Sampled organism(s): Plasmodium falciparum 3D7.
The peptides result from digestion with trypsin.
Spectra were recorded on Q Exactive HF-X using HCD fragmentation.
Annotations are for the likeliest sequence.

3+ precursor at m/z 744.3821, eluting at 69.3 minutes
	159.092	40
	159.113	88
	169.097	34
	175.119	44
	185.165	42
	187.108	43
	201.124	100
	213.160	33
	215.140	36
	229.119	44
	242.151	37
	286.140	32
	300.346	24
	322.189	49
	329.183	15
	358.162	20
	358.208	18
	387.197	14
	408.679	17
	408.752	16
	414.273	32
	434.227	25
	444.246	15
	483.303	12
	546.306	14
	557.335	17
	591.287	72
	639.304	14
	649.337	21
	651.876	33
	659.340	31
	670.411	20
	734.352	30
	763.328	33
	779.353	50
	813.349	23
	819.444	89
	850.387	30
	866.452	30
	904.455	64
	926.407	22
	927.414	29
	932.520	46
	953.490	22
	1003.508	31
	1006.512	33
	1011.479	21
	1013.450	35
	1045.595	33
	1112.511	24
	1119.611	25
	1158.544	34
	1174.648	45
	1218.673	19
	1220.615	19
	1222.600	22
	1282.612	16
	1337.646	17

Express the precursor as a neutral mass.
That works out to 2230.124 Da: (m/z − 1.00728) × 3.

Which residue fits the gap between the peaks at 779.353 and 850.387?
The gap equals 71.034 and corresponds to alanine (A), which has a residue mass of 71.037.

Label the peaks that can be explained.
175.119: y1, 322.189: y2, 591.287: y5, 779.353: y7, 850.387: y8, 1013.450: y9, 1112.511: y10, 1282.612: y12, 242.151: b2, 1006.512: b9, 1119.611: b10, 1218.673: b11, 329.183: internal QIS

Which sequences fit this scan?
IQQISEHIGIVYAGMPGDFR
How sure: 99%

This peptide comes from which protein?
Proteasome subunit alpha type-2 (PF3D7_0608500, C6KST3), residues 65 to 84.